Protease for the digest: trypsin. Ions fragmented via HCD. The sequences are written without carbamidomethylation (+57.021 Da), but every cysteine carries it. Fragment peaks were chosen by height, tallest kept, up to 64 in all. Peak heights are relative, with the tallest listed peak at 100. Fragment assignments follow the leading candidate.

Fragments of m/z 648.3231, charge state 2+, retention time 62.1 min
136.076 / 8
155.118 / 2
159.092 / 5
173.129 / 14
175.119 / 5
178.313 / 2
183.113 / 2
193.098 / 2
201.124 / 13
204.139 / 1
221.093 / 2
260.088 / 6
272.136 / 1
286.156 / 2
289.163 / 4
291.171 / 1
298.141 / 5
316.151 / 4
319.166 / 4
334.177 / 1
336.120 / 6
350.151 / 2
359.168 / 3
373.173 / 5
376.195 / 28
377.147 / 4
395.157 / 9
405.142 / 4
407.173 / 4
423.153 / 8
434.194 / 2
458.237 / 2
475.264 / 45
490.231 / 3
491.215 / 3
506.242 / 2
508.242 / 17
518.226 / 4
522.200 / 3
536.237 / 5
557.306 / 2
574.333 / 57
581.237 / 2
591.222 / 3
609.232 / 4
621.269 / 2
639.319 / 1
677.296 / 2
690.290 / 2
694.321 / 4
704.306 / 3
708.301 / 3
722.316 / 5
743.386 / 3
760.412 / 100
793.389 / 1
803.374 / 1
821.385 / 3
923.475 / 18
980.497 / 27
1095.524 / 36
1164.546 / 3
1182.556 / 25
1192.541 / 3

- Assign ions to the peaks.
  y1 175.119
y2 289.163
y3 376.195
y4 475.264
y5 574.333
y6 760.412
y7 923.475
y8 980.497
y9 1095.524
y10 1182.556
b2 201.124
b3 316.151
b4 373.173
b5 536.237
b6 722.316
b7 821.385
y2-NH3 272.136
y3-NH3 359.168
y4-NH3 458.237
y5-NH3 557.306
y6-NH3 743.386
y10-H2O 1164.546
b2-H2O 183.113
b3-H2O 298.141
b5-H2O 518.226
b6-H2O 704.306
b7-H2O 803.374
a2 173.129
a5 508.242
a6 694.321
a7 793.389
p-H2O(2+) 639.319
int GY-CO 193.098
int GY 221.093
int SDG 260.088
int WV 286.156
int DGY 336.120
int YW 350.151
int GYW 407.173
int SDGY 423.153
int GYWV 506.242
int DGYW 522.200
Imm-Y 136.076
Imm-W 159.092

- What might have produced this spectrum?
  {"LSDGYWVVSNR": "near certain"}

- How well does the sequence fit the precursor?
  Since the calculated m/z is 648.3226, the error works out to +0.8 ppm.